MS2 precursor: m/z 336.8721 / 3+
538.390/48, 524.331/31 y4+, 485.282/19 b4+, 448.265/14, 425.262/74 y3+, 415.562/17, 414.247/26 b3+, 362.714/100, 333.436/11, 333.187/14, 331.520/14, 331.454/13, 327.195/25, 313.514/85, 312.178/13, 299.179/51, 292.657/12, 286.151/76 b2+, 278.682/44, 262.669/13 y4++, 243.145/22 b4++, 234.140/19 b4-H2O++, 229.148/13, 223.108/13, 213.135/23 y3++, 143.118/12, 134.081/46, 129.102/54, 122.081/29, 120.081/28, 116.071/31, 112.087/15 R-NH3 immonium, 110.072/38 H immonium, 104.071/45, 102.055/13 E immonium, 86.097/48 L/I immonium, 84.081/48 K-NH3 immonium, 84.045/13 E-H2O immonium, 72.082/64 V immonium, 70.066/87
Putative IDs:
1. REKAVHRL [80%]
2. LRSGAVHRL [10%]

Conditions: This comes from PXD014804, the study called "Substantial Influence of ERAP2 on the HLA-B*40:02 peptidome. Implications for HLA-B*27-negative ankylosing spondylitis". Source species: Homo sapiens. Experimental condition: strain: HMy2.C1R transfected with HLA-B*40:02; material: B lymphoblastoid cells; extract: HLA class I-bound peptides (W6/32 immunoaffinity, acid elution). These peptides were analyzed without prior protease digestion. Fragmentation: HCD; instrument: Q Exactive.